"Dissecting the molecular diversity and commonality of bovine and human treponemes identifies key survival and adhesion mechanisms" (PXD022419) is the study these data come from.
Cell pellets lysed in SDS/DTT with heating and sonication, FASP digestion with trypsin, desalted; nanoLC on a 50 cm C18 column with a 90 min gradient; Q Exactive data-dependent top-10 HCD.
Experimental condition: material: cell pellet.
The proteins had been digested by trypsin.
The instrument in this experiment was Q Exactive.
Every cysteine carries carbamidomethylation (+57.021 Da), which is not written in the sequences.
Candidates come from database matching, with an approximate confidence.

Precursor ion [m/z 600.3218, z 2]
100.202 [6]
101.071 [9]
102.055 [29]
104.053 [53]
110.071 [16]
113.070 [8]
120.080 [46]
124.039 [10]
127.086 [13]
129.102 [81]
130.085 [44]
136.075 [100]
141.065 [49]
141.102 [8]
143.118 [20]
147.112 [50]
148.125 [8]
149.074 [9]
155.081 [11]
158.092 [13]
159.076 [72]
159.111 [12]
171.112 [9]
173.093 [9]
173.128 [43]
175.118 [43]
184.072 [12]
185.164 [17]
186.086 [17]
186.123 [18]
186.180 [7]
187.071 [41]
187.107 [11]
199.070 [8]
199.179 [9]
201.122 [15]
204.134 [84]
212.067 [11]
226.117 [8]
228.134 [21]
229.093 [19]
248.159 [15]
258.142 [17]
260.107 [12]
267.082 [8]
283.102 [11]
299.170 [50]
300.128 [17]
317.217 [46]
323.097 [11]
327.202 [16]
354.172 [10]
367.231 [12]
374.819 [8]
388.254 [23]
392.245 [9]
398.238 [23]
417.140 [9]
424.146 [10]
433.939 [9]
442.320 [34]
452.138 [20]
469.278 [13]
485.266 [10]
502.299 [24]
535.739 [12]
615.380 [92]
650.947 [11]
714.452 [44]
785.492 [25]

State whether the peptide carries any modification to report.
No, nothing to report.

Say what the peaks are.
mz,ion
147.112,y1
204.134,y2
317.217,y3
388.254,y4
502.299,y5
615.380,y6
714.452,y7
785.492,y8
187.071,b2
129.102,y1-H2O
130.085,y1-NH3
186.123,y2-H2O
187.107,y2-NH3
485.266,y5-NH3
283.102,b3-H2O
159.076,a2
299.170,int LNA
300.128,int NNA
327.202,int VLN
398.238,int NAVL
102.055,Imm-E

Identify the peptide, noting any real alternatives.
GENNAVLNALGK 99%

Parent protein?
Polymorphic outer membrane protein (HMPREF9195_02318, A0AA87NPX1, Treponema medium), residues 815 to 826.